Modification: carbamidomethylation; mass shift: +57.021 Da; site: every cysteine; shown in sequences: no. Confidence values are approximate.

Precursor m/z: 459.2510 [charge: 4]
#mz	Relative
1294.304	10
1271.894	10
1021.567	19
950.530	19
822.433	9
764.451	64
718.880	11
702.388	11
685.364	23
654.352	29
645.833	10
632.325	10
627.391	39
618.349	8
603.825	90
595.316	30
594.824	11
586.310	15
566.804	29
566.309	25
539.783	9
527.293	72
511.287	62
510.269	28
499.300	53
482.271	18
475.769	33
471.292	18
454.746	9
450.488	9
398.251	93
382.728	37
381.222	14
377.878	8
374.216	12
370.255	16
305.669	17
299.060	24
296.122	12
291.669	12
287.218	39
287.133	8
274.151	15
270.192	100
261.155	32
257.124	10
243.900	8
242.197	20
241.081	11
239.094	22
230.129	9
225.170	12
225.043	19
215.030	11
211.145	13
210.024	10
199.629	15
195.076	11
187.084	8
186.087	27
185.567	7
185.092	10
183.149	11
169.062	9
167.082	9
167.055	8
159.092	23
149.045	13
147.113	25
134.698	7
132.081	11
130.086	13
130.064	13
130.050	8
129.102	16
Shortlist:
  RLQETGQAWHRPINK: 99%
PTMs: none
Elemental formula: C80H128N28O22
Theoretical neutral mass: 1832.9758 Da
Share of listed intensity explained: 70%
Bonds covered: 12 of 14
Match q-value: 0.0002
Measured neutral mass: 1832.975 Da
Residues whose order the peaks leave open: R1-L2, P12-I13
Fragment annotation:
270.192: b2
398.251: b3
603.825: y10 2+
527.293: b4
764.451: y6
511.287: y8 2+
499.300: a4
627.391: y5
382.728: y6 2+
475.769: y7 2+
261.155: y2
595.316: y10-NH3 2+
566.804: y9-NH3 2+
654.352: y11 2+
510.269: b4-NH3
186.087: int. GQ
147.113: y1
159.092: imm(W)
685.364: b6
242.197: a2
950.530: y7
1021.567: y8
471.292: y4
305.669: b5-H2O 2+
370.255: a3
129.102: y1-H2O
199.629: b3 2+
381.222: b3-NH3
130.086: y1-NH3
211.145: int. PI
374.216: y6-NH3 2+
183.149: int. PI-CO
645.833: y11-NH3 2+
257.124: int. GQA
454.746: prec-H2O 4+
287.133: int. TGQ

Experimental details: Organisms in this study: Leishmania tarentolae and Trypanosoma cruzi cruzi. Protease: trypsin. The spectra were recorded on Q Exactive.